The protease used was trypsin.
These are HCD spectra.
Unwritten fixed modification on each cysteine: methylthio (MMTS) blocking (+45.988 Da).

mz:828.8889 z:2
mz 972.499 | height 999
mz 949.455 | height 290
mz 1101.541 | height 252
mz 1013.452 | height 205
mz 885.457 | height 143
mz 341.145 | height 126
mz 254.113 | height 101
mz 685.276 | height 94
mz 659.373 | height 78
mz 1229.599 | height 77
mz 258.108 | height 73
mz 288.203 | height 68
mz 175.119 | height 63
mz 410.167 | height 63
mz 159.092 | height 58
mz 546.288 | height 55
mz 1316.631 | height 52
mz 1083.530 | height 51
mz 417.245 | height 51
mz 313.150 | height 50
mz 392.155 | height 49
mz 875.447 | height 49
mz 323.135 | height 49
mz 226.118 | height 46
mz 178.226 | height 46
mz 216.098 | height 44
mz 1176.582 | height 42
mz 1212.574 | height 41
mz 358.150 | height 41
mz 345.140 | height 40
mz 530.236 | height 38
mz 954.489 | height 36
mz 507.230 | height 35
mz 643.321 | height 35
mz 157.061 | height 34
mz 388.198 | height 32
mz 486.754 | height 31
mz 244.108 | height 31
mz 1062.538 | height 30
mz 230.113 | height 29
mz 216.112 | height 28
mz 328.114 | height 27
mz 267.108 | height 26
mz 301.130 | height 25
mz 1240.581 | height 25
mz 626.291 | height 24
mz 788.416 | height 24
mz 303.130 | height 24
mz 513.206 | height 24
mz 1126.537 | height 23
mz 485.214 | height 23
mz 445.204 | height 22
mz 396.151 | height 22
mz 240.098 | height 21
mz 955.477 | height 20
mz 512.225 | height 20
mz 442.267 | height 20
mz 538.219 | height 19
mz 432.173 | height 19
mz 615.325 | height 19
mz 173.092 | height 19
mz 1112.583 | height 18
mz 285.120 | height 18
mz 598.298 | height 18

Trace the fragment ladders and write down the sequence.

The precursor, m/z 828.8889 with charge state 2+, has neutral mass 1655.763 Da.

Reading from the C-terminal end, the y series starts at water plus a proton (19.018):
y1 175.119: +156.101 = R
y2 288.203: +113.084 = L/I
y3 417.245: +129.042 = E
y4 546.288: +129.043 = E
y5 659.373: +113.085 = L/I
y6 788.416: +129.043 = E
y7 875.447: +87.031 = S
y8 972.499: +97.052 = P
y9 1101.541: +129.042 = E
y10 1229.599: +128.058 = Q
y11 1316.631: +87.032 = S
Last y ion to whole peptide (MH+): 340.14 = a gap of unknown composition

Series: b; read from: N-terminus; start: a proton (1.007):
b? 254.113: +253.106 = a gap of unknown composition
b? 341.145: +87.032 = S
b? 685.276: +344.131 = a gap of unknown composition

Together the steps give {253.106}SSQEPSELEELR, with each open stretch written as its mass. Each L may be isoleucine.

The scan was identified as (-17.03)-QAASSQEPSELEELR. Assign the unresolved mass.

253.106 Da is (-17.03)-QAA, whose residues add up to 253.106.
The peptide's calculated mass is 1655.764 Da.

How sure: 0.99
Interpreted peaks: 175.119 [y1]; 288.203 [y2]; 417.245 [y3]; 546.288 [y4]; 659.373 [y5]; 788.416 [y6]; 875.447 [y7]; 972.499 [y8]; 486.754 [y8++]; 1101.541 [y9]; 1229.599 [y10]; 1316.631 [y11]; 254.113 [b3]; 341.145 [b4]; 685.276 [b7]; 954.489 [y8-H2O]; 955.477 [y8-NH3]; 1083.530 [y9-H2O]; 1212.574 [y10-NH3]; 323.135 [b4-H2O]; 410.167 [b5-H2O]; 226.118 [a3]; 313.150 [a4]; 216.098 [internal SQ]; 230.113 [internal AAS]; 240.098 [internal QE-H2O]; 258.108 [internal QE]; 285.120 [internal SSQ-H2O]; 303.130 [internal SSQ]; 345.140 [internal SQE]; 432.173 [internal SSQE]